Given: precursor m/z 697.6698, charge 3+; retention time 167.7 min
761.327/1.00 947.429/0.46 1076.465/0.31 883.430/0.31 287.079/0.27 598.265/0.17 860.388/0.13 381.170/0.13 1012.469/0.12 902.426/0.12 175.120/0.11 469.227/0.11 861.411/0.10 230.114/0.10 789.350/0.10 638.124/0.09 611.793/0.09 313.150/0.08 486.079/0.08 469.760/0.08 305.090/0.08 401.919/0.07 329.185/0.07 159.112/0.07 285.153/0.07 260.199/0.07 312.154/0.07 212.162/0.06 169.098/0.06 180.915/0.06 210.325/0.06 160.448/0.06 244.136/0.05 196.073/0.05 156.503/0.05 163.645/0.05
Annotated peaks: 175.120 (y1 +R), 469.227 (y3 +M[Oxidation]F), 598.265 (y4 +E), 761.327 (y5 +Y), 381.170 (y5++), 860.388 (y6 +V), 947.429 (y7 +S), 1076.465 (y8 +E), 305.090 (b3 +GSC[Carbamidomethyl]), 789.350 (b8), 902.426 (b9 +L), 883.430 (y7-CH4SO), 1012.469 (y8-CH4SO), 287.079 (b3-H2O), 230.114 (int(TQ)), 285.153 (int(QVG))
Sequence: GSC[Carbamidomethyl]VTQVGLLESVYEM[Oxidation]FR (confident, 99%)
Chemical formula: C90H143N23O30S2 | Theoretical neutral mass: 2089.9813 Da | Matched intensity: 72% | Bonds covered: 10 of 17 | Source protein: DNA-dependent protein kinase catalytic subunit (PRKDC, P78527) | Position in protein: 1789-1806 | Stretches of unproven order: G1-C3, V4-G8, M16-F17

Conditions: Sample: Homo sapiens. Exosomes secreted by four epithelial ovarian cancer cell lines (OVCAR3, OVCAR433, OVCAR5, SKOV3) were profiled by shotgun proteomics to achieve deep coverage. The exosome proteomes were compared with public exosome data and the NCI 60 cell line proteome; each cell line was sampled at different passages with duplicate injections. Experimental condition: strain: OVCAR3; material: exosomes from cell culture; health: epithelial ovarian cancer; method: Q Exactive LC-MS/MS. Protein digestion was performed with trypsin. Acquired with HCD fragmentation.